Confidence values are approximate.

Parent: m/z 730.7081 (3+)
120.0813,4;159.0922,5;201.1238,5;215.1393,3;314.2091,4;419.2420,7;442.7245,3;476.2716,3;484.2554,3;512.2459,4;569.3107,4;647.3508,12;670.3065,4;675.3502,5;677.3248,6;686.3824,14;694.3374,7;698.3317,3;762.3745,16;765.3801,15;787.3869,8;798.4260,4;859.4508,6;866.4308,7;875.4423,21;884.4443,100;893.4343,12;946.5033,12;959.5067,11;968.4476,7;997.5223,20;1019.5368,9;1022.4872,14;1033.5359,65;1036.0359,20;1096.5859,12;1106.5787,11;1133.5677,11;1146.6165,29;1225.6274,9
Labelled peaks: 159.0922: imm. W | 476.2716: y4 | 677.3248: y5-NH3 | 694.3374: y5 | 765.3801: y6 | 875.4423: y7-H2O | 893.4343: y7 | 1022.4872: y8
Shortlist: {"ILLDVEGLEWEQAW(diox)DLTK": 0.40}
Precursor neutral mass: 2189.102 Da

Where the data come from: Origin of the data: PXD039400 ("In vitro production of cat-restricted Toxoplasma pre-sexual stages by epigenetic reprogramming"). The study's record names Homo sapiens and Toxoplasma gondii RH. The digest was prepared with trypsin. Instrument for these spectra: Q Exactive HF.